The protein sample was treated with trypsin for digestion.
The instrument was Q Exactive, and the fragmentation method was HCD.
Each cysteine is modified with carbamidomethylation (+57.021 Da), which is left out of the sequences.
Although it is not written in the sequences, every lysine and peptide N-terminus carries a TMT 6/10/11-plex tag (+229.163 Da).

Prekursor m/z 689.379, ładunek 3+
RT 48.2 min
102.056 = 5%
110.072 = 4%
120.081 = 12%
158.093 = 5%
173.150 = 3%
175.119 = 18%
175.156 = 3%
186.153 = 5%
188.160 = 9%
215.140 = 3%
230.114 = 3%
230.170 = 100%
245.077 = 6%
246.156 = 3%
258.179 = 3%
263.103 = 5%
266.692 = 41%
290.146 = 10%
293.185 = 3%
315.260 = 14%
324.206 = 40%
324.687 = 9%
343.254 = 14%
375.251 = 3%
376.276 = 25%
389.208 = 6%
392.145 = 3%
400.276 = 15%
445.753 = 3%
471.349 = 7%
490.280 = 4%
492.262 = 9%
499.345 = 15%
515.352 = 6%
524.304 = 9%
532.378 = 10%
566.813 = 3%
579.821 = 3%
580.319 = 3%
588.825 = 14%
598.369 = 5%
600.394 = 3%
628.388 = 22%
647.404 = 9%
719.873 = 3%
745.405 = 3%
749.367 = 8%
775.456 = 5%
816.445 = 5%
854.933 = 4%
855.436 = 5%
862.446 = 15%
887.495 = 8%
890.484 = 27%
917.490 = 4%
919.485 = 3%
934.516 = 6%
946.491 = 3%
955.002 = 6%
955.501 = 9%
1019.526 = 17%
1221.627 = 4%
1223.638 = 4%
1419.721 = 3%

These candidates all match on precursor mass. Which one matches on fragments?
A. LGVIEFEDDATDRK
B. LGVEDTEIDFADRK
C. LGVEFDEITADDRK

Answer C: LGVEFDEITADDRK. Matched fragment ions of the b and y series: 11 for A, 12 for B and 18 for C.

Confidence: 99%
Ions assigned:
mz,ion
102.056,imm E
120.081,imm F
215.140,int IT
230.170,whole tag
245.077,int DE
258.179,y2-NH3²⁺
263.103,int FD
266.692,y2²⁺
315.260,a1
324.206,y3²⁺
343.254,b1
376.276,y1
392.145,int EFD
400.276,b2
471.349,a3
499.345,b3
515.352,y2-NH3
524.304,y7²⁺
532.378,y2
579.821,y8-H2O²⁺
580.319,y8-H2O²⁺ 13C
588.825,y8²⁺
600.394,a4
628.388,b4
647.404,y3
719.873,y10²⁺
745.405,y4-NH3
775.456,b5
816.445,y5-NH3
862.446,y13²⁺
890.484,b6
917.490,y6-NH3
934.516,y6
1019.526,b7
1419.721,b11